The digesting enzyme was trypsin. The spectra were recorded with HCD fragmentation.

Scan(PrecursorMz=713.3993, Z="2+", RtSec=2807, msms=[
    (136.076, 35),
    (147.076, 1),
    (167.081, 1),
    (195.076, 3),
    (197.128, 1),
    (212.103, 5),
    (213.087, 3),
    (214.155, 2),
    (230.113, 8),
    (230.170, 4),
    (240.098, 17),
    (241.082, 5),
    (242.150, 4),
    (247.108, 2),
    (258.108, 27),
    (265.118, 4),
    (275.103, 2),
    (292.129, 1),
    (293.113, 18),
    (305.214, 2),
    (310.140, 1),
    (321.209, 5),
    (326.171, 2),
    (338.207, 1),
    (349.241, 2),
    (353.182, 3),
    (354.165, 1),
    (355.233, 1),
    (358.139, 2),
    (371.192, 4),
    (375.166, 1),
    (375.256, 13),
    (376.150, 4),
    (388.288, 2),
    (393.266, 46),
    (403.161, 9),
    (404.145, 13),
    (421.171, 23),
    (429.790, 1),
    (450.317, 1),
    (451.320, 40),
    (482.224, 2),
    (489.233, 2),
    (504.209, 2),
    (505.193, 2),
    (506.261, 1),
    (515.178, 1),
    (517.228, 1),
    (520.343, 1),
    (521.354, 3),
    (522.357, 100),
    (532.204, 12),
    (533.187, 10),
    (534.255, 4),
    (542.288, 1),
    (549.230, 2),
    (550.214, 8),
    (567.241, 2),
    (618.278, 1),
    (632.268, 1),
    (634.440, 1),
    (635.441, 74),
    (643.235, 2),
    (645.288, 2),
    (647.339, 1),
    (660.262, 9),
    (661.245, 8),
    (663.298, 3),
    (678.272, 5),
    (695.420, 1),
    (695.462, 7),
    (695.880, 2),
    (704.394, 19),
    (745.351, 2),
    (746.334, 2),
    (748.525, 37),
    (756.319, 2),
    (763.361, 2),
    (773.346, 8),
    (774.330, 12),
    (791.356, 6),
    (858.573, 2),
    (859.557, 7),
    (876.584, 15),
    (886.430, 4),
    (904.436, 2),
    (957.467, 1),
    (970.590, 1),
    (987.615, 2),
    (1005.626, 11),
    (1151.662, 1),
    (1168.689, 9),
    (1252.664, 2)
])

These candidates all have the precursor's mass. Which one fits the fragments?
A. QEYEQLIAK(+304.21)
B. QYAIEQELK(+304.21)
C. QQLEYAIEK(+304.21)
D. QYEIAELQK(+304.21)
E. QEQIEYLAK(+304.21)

Best fit: A

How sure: 99%
Fragment matches: [(451.32, "y1"), (522.36, "y2"), (635.44, "y3"), (748.53, "y4"), (876.58, "y5"), (1005.63, "y6"), (1168.69, "y7"), (258.11, "b2"), (421.17, "b3"), (550.21, "b4"), (678.27, "b5"), (791.36, "b6"), (904.44, "b7"), (859.56, "y5-17"), (987.62, "y6-18"), (1151.66, "y7-17"), (240.10, "b2-18"), (241.08, "b2-17"), (403.16, "b3-18"), (404.15, "b3-17"), (532.20, "b4-18"), (533.19, "b4-17"), (660.26, "b5-18"), (661.25, "b5-17"), (773.35, "b6-18"), (774.33, "b6-17"), (886.43, "b7-18"), (957.47, "b8-18"), (230.11, "a2"), (763.36, "a6"), (704.39, "p-18^2+"), (214.16, "int QL-28"), (242.15, "int QL"), (265.12, "int EY-28"), (275.10, "int EY-18"), (293.11, "int EY"), (353.18, "int EQL-18"), (355.23, "int QLI"), (371.19, "int EQL"), (534.26, "int YEQL"), (136.08, "immonium Y"), (305.21, "intact tag")]